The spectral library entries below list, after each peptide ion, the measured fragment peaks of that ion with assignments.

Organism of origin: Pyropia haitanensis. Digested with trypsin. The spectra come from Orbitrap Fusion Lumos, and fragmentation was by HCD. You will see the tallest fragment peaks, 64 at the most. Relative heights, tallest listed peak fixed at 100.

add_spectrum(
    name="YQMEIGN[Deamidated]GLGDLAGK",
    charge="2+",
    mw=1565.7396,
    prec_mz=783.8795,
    peaks={292.129: (100, "b2+"), 902.452: (82, "y10+"), 136.076: (78, "imm Y"), 181.097: 51, 730.408: (49, "y8+"), 1015.533: (37, "y11+"), 1275.609: (31, "y13+"), 845.431: (26, "y9+"), 560.300: (22, "y6+"), 275.103: (22, "b2-NH3+"), 388.254: (20, "y4+"), 178.227: 20, 261.091: (20, "internal-ME"), 423.171: (17, "b3+"), 1144.576: (16, "y12+"), 204.134: (14, "y2+"), 275.171: (14, "y3+"), 552.212: (12, "b4+"), 762.362: 11, 628.293: 9, 610.282: 9, 884.442: (8, "y10-H2O+"), 722.332: (8, "b6+"), 389.148: (8, "internal-QME"), 762.877: 7, 740.360: 7, 343.157: (6, "internal-IGN[Deamidated]G"), 515.210: 6, 775.877: 6, 503.276: (6, "y5+"), 1146.553: 6, 181.064: 6, 1126.586: (5, "y12-H2O+"), 1258.614: (5, "y13-NH3+"), 497.204: 5, 673.390: (5, "y7+"), 458.190: 5, 233.094: (5, "internal-ME-CO"), 998.493: 5, 424.163: 5, 258.077: 4, 260.106: (4, "internal-QM"), 374.173: (4, "internal-MEI"), 517.184: 4, 553.232: 4, 136.100: 4, 264.136: (4, "a2+"), 175.118: 4, 136.054: 4, 286.132: 4, 507.201: 4, 681.319: 3, 620.282: 3, 314.221: 3, 243.080: (3, "internal-ME-H2O"), 182.097: 3, 479.217: 3, 357.174: (3, "internal-GDLA"), 147.111: (3, "y1+"), 147.042: 3, 406.138: (3, "b3-NH3+"), 206.023: 3, 345.134: 3, 245.079: 3}
)
Certainty: confident, 99%